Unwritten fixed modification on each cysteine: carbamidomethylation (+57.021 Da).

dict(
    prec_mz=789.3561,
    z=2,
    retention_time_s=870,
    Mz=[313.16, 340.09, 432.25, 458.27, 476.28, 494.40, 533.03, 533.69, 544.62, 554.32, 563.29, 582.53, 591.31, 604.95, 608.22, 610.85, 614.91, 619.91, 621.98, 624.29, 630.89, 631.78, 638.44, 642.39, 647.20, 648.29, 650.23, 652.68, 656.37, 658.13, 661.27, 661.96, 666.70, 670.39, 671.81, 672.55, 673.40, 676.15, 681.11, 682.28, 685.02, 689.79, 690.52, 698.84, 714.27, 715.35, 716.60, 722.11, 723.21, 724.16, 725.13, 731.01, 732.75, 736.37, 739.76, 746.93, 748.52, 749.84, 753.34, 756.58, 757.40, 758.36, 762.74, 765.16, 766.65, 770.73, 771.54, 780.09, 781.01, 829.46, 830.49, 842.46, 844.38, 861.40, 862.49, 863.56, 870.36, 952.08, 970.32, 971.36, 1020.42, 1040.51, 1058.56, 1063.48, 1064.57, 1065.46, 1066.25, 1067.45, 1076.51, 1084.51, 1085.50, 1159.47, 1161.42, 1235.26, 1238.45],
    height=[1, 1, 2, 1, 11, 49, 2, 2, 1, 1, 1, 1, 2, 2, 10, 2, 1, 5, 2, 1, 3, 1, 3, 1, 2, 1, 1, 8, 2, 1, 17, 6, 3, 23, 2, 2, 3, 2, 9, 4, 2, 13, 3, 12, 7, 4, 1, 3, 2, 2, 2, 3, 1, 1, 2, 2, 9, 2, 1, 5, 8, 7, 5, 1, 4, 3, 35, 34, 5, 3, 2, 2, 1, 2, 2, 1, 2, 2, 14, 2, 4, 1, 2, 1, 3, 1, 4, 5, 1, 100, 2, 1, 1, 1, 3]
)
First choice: ITGM[+15.9949]TGHQQNPGTGY [99%]
Chemical formula: C65H100N20O24S
Mass error: +2.3 ppm
Explained intensity: 56%
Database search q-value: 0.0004
Peak labels: 476.28 is y5-H2O; 494.40 is y5; 608.22 is y6; 661.27 is b13-H2O++; 670.39 is b13++; 689.79 is b14-H2O++; 698.84 is b14++; 714.27 is b7; 780.09 is prec-H2O++; 842.46 is b8; 970.32 is b9; 971.36 is b9 isotope; 1067.45 is b10-NH3; 1084.51 is b10; 1085.50 is b10 isotope; 1238.45 is b12

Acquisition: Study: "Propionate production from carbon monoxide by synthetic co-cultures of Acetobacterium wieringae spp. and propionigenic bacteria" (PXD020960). Species in the dataset: Acetobacterium wieringae and Anaerotignum neopropionicum DSM 3847. Recorded for this sample: strain: Acetobacterium wieringae strain JM + Anaerotignum neopropionicum DSM 3847; material: cell pellet; treatment: carbon monoxide with 20 mM acetate; medium: basal medium with 1 mM formate, 0.1 g/L yeast extract, 20 mM acetate, CO/N2/CO2 (50:30:20) headspace; time: day 15; extract: SDS lysate, in-gel trypsin digest; fraction: gel slice 1. The proteins were cleaved with trypsin. Spectra were acquired by CID fragmentation; the instrument was LTQ Orbitrap. Fragment m/z values are accurate only to about 0.5.